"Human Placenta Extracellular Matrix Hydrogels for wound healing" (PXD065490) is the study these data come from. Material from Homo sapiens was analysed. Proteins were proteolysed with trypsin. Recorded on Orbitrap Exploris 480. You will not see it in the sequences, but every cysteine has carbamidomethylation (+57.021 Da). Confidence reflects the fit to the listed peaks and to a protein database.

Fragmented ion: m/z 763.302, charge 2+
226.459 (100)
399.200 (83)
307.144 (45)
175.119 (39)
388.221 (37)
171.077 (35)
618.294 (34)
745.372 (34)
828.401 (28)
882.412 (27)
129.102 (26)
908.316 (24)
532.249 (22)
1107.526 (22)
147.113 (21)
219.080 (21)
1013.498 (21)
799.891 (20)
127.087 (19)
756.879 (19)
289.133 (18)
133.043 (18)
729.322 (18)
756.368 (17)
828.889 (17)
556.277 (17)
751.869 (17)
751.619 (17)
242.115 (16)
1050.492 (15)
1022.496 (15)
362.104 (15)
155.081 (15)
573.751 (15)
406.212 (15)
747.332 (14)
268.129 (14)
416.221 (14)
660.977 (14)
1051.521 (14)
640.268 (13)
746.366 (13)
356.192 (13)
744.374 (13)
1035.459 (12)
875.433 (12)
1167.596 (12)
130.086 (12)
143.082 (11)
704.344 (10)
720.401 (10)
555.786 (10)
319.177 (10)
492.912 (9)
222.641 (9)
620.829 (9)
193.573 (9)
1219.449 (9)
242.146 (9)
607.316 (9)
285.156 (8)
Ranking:
1. DMDECKEPDVCK (99%)
Chemical formula: C59H96N16O25S3 | Intensity explained: 28% | Bond coverage: 9 of 11 | Protein match: Fibrillin-1 (FBN1, P35555) | Residues: 2127-2138 | Species: Homo sapiens | Peptide ends: one end was not made by the enzyme | Order taken from the database: D1-M2, P8-D9
Labelled peaks:
* 147.113 = y1+
* 307.144 = y2+
* 406.212 = y3+
* 618.294 = y5+
* 747.332 = y6+
* 875.433 = y7+
* 1035.459 = y8+
* 640.268 = y10++
* 362.104 = b3+
* 908.316 = b7+
* 1219.449 = b10+
* 129.102 = y1-H2O+
* 130.086 = y1-NH3+
* 289.133 = y2-H2O+
* 729.322 = y6-H2O+
* 573.751 = y9-H2O++
* 219.080 = a2+
* 133.043 = C(cam) immonium